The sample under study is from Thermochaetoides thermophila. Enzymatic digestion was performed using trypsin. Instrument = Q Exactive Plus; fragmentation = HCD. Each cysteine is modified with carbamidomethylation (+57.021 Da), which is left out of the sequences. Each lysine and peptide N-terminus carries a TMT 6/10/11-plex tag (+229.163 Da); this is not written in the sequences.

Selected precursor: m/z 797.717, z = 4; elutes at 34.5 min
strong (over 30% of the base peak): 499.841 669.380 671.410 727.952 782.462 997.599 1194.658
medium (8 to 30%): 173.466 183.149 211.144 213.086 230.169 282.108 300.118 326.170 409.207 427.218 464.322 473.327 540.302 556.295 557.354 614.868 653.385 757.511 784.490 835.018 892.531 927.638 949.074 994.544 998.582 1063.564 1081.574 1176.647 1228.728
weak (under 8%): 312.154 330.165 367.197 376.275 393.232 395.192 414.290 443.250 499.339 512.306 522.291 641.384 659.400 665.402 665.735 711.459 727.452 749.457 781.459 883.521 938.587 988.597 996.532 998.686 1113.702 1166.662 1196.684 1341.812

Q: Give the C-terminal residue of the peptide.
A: The residue is lysine (K).

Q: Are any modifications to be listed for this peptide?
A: No, none.

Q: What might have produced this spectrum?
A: YYILPDSLPLDTLLIDDAPKPK (confidence 0.99)

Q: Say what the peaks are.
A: 376.275 -> y1 +K | 473.327 -> y2 +P | 927.638 -> y4 +PK | 464.322 -> y4 2+ | 499.841 -> y5 2+ +A | 1113.702 -> y6 +D | 557.354 -> y6 2+ | 1228.728 -> y7 +D | 614.868 -> y7 2+ | 1341.812 -> y8 +I | 671.410 -> y8 2+ | 727.952 -> y9 2+ +L | 784.490 -> y10 2+ +L | 835.018 -> y11 2+ +T | 892.531 -> y12 2+ +D | 949.074 -> y13 2+ +L | 997.599 -> y14 2+ +P | 665.402 -> y14 3+ | 393.232 -> b1 +Y | 556.295 -> b2 +Y | 669.380 -> b3 +I | 782.462 -> b4 +L | 994.544 -> b6 +PD | 1081.574 -> b7 +S | 1194.658 -> b8 +L | 883.521 -> y12-H2O 2+ | 988.597 -> y14-H2O 2+ | 1063.564 -> b7-H2O | 1176.647 -> b8-H2O | 641.384 -> a3 | 1166.662 -> a8 | 183.149 -> int. LP-CO | 211.144 -> int. LP | 213.086 -> int. PD | 282.108 -> int. PDS-H2O | 300.118 -> int. PDS | 312.154 -> int. LDT-H2O | 326.170 -> int. LPD | 330.165 -> int. LDT | 427.218 -> int. PLDT | 443.250 -> int. LDTL | 540.302 -> int. PLDTL | 653.385 -> int. PLDTLL | 230.169 -> whole tag | 665.735 -> y14 3+ isotope

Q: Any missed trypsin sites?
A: No missed sites.